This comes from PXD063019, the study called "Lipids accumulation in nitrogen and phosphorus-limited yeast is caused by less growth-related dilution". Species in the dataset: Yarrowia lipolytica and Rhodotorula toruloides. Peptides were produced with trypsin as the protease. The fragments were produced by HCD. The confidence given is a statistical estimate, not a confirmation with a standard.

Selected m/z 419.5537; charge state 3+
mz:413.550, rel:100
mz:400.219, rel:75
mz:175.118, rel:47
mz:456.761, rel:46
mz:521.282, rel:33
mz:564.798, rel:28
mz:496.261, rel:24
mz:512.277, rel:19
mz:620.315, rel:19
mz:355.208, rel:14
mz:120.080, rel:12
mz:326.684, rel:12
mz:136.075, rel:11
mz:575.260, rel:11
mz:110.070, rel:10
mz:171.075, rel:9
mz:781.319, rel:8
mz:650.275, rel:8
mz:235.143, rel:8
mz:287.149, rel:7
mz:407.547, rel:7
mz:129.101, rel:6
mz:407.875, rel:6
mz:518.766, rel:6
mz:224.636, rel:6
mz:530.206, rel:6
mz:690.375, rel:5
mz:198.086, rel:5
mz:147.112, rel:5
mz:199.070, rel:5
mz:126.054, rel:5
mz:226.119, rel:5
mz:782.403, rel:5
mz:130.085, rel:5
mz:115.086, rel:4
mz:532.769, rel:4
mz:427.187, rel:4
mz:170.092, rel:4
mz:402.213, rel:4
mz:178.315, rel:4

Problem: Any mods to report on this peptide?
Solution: Negative.

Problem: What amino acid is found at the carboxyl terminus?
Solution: Arginine, i.e. R.

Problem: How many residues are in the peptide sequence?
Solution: A total of 10 residues.

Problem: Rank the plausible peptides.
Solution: QSEIFRPSHR 99%

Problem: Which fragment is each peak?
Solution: y1 175.118, y4 496.261, y5++ 326.684, y6++ 400.219, y7++ 456.761, y8++ 521.282, y9++ 564.798, y6-NH3 782.403, y8-H2O++ 512.277, b2-H2O 198.086, b2-NH3 199.070, b9-H2O++ 532.769, prec-H2O+++ 413.550, H immonium 110.070, F immonium 120.080

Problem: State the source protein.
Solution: BY PROTMAP: gi|342320550|gb|EGU12490.1| Serine/threonine protein phosphatase PP2A-associated protein [Rhodotorula glutinis ATCC 204091] (FGENESH: predicted gene_7.88, A0A0K3CGX7, Rhodotorula toruloides), residues 326 to 335 (other genes whose proteins hold it: 2).

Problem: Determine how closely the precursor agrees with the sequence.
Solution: Calculated m/z: 419.5547; error: -2.3 ppm.